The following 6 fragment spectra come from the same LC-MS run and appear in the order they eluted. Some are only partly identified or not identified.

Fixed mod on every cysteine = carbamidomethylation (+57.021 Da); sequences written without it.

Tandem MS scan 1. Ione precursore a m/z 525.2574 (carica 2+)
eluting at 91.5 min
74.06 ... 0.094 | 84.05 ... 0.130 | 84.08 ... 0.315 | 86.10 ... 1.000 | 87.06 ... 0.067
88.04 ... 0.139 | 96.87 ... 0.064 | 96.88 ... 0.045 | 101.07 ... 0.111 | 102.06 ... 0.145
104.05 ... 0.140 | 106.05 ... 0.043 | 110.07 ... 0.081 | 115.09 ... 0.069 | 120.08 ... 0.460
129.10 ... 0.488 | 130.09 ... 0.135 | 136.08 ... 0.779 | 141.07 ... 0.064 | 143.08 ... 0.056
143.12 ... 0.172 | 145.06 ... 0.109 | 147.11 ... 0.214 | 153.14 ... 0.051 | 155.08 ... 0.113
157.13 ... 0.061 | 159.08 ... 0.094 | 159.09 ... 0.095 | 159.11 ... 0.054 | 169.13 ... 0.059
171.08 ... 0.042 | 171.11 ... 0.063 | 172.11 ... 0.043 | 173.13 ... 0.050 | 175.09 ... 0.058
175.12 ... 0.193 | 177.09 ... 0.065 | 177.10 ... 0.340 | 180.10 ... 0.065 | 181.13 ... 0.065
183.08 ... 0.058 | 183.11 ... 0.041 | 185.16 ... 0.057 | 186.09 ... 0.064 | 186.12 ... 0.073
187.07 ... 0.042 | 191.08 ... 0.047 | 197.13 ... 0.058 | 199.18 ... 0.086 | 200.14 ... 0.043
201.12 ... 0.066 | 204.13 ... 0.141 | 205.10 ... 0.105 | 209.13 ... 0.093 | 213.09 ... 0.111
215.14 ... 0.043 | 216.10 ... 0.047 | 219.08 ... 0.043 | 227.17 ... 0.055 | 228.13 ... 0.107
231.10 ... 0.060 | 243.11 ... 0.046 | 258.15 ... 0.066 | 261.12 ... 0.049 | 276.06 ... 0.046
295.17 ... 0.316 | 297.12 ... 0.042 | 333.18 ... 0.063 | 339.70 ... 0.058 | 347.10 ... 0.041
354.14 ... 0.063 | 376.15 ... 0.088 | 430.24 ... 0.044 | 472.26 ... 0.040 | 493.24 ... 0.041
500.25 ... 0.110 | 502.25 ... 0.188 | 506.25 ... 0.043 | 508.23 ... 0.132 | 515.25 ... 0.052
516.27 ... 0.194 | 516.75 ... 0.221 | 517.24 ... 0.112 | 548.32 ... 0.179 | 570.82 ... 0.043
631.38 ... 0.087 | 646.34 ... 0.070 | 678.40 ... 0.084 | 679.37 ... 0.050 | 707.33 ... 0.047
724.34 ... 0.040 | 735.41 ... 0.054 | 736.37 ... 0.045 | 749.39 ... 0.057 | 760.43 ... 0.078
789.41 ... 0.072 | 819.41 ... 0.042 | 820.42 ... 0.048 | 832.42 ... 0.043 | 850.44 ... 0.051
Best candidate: SGAWLEEQK picked at isotope +2 - 0.50
Peak annotations: 147.11 -> y1 | 646.34 -> y5 | 832.42 -> y6 | 145.06 -> b2 | 216.10 -> b3 | 515.25 -> b5 | 129.10 -> y1-H2O | 130.09 -> y1-NH3 | 258.15 -> y2-NH3 | 84.05 -> immonium E-H2O | 84.08 -> immonium K-NH3 | 86.10 -> immonium L/I | 101.07 -> immonium Q | 102.06 -> immonium E | 159.09 -> immonium W

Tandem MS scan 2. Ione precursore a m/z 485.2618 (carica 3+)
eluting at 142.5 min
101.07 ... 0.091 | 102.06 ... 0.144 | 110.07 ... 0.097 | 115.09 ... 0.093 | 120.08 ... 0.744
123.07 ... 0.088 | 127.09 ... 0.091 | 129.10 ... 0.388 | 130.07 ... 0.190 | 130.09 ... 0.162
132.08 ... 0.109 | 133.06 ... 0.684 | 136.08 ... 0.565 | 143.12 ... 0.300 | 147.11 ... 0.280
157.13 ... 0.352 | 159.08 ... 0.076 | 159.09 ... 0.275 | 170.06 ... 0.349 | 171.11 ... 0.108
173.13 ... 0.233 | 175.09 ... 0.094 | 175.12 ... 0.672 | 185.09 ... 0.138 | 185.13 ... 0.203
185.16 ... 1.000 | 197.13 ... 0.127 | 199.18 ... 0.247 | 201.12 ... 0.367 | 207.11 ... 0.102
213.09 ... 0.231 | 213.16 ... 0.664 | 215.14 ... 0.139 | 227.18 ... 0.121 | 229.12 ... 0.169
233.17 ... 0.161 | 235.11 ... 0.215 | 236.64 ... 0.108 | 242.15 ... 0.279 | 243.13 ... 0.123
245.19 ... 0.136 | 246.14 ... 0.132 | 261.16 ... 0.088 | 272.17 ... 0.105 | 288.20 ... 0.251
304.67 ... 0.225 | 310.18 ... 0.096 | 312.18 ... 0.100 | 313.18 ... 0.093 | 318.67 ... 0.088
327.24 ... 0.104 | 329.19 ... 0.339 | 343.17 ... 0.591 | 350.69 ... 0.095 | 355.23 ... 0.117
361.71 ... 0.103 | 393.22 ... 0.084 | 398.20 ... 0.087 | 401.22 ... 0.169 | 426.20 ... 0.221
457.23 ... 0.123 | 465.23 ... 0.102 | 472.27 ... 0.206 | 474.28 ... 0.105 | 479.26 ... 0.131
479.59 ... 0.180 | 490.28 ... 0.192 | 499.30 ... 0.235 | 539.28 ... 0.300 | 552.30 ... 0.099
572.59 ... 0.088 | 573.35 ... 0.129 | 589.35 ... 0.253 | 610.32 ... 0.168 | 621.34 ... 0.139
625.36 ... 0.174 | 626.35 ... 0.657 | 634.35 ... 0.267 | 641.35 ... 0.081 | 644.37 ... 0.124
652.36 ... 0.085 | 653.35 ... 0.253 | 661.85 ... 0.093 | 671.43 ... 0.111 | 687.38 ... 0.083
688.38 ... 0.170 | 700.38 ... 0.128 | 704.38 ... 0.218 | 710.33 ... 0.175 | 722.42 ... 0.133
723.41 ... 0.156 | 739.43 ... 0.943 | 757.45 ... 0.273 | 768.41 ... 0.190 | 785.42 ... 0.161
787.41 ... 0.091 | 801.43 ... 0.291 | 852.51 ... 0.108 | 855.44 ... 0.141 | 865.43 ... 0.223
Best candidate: WNRPVPDVW(+15.99)LR - 0.75
Peak annotations: 175.12 -> y1 | 288.20 -> y2 | 490.28 -> y3 | 589.35 -> y4 | 704.38 -> y5 | 801.43 -> y6 | 401.22 -> y6^2 | 634.35 -> y10^2 | 457.23 -> b3 | 229.12 -> b3^2 | 653.35 -> b5 | 865.43 -> b7 | 472.27 -> y3-H2O | 318.67 -> b5-NH3^2 | 625.36 -> a5 | 479.26 -> parent-H2O^3 | 479.59 -> parent-NH3^3 | 159.09 -> immonium W

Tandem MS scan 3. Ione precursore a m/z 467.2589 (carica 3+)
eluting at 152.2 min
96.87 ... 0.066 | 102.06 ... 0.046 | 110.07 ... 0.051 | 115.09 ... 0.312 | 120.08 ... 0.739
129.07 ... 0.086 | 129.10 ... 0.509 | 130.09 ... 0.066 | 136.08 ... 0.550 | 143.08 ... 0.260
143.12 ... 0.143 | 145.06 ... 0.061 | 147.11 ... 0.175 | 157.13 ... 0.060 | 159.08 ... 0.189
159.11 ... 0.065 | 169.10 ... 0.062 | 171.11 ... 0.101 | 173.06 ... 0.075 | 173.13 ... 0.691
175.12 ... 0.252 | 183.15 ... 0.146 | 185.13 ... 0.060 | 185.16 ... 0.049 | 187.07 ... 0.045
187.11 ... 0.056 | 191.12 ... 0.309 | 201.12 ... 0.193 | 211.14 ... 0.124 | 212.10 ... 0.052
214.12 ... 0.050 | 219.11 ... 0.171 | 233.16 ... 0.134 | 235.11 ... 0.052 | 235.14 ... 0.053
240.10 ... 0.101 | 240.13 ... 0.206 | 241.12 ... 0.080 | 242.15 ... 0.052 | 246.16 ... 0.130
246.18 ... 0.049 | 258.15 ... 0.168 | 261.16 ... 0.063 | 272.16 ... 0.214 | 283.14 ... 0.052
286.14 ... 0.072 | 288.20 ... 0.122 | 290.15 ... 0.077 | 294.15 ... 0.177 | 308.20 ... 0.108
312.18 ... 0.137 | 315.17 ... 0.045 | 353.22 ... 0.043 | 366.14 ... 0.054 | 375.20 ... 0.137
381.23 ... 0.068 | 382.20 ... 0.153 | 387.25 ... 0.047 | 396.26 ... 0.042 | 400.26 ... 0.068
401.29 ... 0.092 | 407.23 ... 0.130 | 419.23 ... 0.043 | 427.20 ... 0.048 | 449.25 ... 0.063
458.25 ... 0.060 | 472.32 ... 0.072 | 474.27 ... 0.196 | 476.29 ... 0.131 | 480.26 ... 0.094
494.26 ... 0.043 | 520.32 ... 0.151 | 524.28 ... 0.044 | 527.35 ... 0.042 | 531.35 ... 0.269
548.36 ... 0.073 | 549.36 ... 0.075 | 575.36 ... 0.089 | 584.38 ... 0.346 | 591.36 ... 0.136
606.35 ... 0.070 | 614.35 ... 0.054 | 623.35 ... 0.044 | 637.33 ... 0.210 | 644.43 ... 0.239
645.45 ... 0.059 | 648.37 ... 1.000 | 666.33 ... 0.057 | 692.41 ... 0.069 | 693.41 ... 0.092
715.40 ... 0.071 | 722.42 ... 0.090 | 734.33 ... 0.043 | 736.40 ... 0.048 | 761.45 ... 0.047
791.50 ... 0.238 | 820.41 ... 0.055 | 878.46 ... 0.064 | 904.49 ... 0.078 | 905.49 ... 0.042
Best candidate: DAPPLPAVYVEAR picked at isotope +2 - 0.90
Chemical formula: C64H100N16O19 | Backbone bonds with an ion: 8 of 12
Peak annotations: 175.12 -> y1 | 246.16 -> y2 | 375.20 -> y3 | 474.27 -> y4 | 637.33 -> y5 | 736.40 -> y6 | 904.49 -> y8 | 606.35 -> y11^2 | 187.07 -> b2 | 494.26 -> b5 | 159.08 -> a2 | 102.06 -> immonium E | 136.08 -> immonium Y

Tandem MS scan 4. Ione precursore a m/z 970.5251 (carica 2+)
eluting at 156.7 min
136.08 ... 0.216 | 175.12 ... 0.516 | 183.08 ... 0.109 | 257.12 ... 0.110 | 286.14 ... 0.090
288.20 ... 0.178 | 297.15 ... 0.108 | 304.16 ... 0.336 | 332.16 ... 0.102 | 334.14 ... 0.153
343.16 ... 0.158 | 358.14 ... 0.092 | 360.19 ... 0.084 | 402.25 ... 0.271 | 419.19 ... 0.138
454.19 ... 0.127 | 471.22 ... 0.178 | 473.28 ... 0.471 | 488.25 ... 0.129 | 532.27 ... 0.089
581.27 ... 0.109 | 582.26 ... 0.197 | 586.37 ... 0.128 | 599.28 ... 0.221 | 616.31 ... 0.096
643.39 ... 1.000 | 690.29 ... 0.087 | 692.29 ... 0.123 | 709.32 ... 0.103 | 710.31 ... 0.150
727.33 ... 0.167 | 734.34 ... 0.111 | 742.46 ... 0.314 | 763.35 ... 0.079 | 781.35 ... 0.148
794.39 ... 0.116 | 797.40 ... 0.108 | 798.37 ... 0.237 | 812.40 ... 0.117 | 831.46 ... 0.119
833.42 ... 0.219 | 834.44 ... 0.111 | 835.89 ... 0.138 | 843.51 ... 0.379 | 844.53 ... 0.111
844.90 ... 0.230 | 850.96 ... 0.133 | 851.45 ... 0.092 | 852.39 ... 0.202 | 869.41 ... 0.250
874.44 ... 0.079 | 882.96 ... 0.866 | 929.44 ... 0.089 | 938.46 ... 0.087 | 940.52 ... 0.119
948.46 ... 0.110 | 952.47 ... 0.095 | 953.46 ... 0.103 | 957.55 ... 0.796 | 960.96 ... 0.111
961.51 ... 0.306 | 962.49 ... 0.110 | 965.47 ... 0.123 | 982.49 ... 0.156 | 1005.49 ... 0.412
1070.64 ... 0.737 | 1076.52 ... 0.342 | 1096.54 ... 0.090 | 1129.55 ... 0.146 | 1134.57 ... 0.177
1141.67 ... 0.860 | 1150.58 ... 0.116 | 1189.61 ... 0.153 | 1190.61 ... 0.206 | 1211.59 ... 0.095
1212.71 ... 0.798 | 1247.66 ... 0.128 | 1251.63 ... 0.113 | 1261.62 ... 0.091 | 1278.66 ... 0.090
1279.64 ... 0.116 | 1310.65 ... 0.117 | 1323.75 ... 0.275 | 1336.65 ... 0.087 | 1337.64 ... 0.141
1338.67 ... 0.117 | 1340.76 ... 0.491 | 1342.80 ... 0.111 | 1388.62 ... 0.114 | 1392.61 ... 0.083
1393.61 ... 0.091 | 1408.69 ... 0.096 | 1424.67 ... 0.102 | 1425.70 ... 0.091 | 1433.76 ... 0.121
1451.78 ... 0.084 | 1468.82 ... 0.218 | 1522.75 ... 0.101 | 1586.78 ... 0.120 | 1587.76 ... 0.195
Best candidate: LGGDQQQAALNTVGLANIR picked at isotope +1 - 0.99
Chemical formula: C81H139N27O28 | Backbone bonds with an ion: 15 of 18
Peak annotations: 175.12 -> y1 | 288.20 -> y2 | 402.25 -> y3 | 473.28 -> y4 | 586.37 -> y5 | 643.39 -> y6 | 742.46 -> y7 | 843.51 -> y8 | 957.55 -> y9 | 1070.64 -> y10 | 1141.67 -> y11 | 1212.71 -> y12 | 1340.76 -> y13 | 1468.82 -> y14 | 343.16 -> b4 | 471.22 -> b5 | 599.28 -> b6 | 727.33 -> b7 | 798.37 -> b8 | 869.41 -> b9 | 982.49 -> b10 | 1096.54 -> b11 | 940.52 -> y9-NH3 | 1323.75 -> y13-NH3 | 454.19 -> b5-NH3 | 581.27 -> b6-H2O | 582.26 -> b6-NH3 | 709.32 -> b7-H2O | 710.31 -> b7-NH3 | 781.35 -> b8-NH3 | 852.39 -> b9-NH3 | 965.47 -> b10-NH3 | 1279.64 -> b13-NH3 | 1336.65 -> b14-NH3 | 961.51 -> parent-NH3^2 | 257.12 -> internal QQ | 358.14 -> internal GGDQ | 1337.64 -> b14-NH3 13C

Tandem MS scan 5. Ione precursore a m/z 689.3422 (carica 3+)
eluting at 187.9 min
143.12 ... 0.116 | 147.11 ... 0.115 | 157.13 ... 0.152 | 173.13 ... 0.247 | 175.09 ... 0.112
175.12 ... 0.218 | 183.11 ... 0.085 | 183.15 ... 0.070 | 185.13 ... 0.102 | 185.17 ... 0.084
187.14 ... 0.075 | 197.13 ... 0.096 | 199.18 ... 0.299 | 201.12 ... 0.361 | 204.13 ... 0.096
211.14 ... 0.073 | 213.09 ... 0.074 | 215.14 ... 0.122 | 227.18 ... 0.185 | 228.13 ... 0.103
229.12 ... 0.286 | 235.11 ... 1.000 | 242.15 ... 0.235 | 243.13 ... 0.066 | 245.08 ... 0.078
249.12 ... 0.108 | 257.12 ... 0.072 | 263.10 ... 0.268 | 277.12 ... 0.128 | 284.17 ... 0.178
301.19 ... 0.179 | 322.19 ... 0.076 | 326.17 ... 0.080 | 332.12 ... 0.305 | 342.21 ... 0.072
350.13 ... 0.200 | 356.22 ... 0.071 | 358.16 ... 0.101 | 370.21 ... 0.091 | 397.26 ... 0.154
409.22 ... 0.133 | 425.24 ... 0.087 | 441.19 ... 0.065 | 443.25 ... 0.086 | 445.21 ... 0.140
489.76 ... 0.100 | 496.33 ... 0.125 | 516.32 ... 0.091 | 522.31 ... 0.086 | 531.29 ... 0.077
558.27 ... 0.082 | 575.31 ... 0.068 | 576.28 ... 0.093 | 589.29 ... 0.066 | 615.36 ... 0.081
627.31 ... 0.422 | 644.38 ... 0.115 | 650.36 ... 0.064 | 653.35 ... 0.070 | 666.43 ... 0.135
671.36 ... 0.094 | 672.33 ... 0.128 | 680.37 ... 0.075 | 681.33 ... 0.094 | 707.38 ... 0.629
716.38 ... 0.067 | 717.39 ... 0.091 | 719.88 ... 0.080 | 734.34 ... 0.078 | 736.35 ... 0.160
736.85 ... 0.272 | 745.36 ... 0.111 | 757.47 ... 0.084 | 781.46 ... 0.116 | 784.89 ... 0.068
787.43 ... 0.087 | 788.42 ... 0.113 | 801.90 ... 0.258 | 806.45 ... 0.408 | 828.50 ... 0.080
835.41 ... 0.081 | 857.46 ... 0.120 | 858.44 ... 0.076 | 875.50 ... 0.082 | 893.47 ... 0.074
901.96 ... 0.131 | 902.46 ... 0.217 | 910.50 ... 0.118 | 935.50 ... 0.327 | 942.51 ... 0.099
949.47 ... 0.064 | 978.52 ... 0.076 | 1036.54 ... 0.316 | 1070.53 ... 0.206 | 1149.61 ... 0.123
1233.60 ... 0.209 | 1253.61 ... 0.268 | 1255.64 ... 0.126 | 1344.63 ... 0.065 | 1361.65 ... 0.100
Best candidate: DFSILQQYCEDGIVLHK picked at isotope +1 - 0.99
Chemical formula: C92H141N23O29S | Backbone bonds with an ion: 14 of 16
Peak annotations: 147.11 -> y1 | 284.17 -> y2 | 397.26 -> y3 | 496.33 -> y4 | 666.43 -> y6 | 781.46 -> y7 | 910.50 -> y8 | 1070.53 -> y9 | 1233.60 -> y10 | 1361.65 -> y11 | 681.33 -> y11^2 | 745.36 -> y12^2 | 801.90 -> y13^2 | 858.44 -> y14^2 | 901.96 -> y15^2 | 263.10 -> b2 | 350.13 -> b3 | 893.47 -> y8-NH3 | 1344.63 -> y11-NH3 | 672.33 -> y11-H2O^2 | 736.35 -> y12-H2O^2 | 736.85 -> y12-NH3^2 | 332.12 -> b3-H2O | 445.21 -> b4-H2O | 235.11 -> a2 | 370.21 -> internal LQQ | 902.46 -> y15^2 13C

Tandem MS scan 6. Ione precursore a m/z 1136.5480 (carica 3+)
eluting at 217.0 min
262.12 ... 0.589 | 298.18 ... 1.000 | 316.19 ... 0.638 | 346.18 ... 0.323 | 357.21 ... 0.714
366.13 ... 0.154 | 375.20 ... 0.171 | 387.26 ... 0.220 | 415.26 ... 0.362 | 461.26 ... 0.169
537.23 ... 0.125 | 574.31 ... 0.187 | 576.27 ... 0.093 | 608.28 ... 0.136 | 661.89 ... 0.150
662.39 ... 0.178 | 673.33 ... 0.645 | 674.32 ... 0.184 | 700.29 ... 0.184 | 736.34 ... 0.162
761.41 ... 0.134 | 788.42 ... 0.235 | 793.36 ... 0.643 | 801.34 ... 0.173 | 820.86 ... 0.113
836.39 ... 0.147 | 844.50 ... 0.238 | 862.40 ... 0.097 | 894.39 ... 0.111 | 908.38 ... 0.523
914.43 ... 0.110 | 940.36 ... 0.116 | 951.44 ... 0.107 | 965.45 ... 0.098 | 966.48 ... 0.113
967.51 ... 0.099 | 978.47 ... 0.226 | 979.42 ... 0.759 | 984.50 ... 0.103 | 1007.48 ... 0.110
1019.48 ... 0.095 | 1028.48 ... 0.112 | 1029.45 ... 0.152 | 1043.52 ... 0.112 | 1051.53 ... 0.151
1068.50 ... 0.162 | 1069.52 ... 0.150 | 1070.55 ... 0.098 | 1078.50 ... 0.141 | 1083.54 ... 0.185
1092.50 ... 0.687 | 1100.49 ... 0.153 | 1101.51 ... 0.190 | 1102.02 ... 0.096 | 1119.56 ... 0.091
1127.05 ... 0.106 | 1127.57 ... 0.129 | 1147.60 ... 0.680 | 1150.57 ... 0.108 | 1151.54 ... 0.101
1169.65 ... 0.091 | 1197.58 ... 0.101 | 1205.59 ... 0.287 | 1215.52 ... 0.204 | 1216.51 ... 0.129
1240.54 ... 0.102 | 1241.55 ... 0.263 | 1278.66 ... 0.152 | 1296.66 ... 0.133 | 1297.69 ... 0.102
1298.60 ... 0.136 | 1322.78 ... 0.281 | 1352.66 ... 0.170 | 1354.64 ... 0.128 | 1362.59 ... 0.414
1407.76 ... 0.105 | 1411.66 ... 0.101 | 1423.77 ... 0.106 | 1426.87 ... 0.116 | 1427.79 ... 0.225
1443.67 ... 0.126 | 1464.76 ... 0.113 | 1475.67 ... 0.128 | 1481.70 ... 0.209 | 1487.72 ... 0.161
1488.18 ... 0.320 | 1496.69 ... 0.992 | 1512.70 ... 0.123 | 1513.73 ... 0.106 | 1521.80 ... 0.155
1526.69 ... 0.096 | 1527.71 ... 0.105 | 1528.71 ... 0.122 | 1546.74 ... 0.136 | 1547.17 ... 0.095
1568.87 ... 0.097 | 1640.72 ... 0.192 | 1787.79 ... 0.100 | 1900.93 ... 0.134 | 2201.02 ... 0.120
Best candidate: TTLVPSTSSGNHGDGTAAGTIEFILADGGAFDGNR picked at isotope +1 - 0.90
Chemical formula: C144H224N42O54 | Backbone bonds with an ion: 15 of 34
Peak annotations: 346.18 -> y3 | 608.28 -> y5 | 736.34 -> y7 | 793.36 -> y8 | 908.38 -> y9 | 979.42 -> y10 | 1092.50 -> y11 | 1205.59 -> y12 | 1352.66 -> y13 | 1481.70 -> y14 | 1496.69 -> y31^2 | 316.19 -> b3 | 415.26 -> b4 | 1354.64 -> b14 | 1411.66 -> b15 | 1512.70 -> b16 | 1101.51 -> b23^2 | 1488.18 -> y31-NH3^2 | 298.18 -> b3-H2O | 1028.48 -> b11-NH3 | 1019.48 -> b22-NH3^2 | 387.26 -> a4

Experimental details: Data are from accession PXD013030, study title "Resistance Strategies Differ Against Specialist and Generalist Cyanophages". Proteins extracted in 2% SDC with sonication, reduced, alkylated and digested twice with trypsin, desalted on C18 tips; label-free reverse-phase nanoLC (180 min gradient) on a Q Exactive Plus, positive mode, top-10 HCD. Conditions of this sample: organism: Synechococcus; treatment: cyanophage infection. Protease used: trypsin. The spectra were recorded with HCD fragmentation.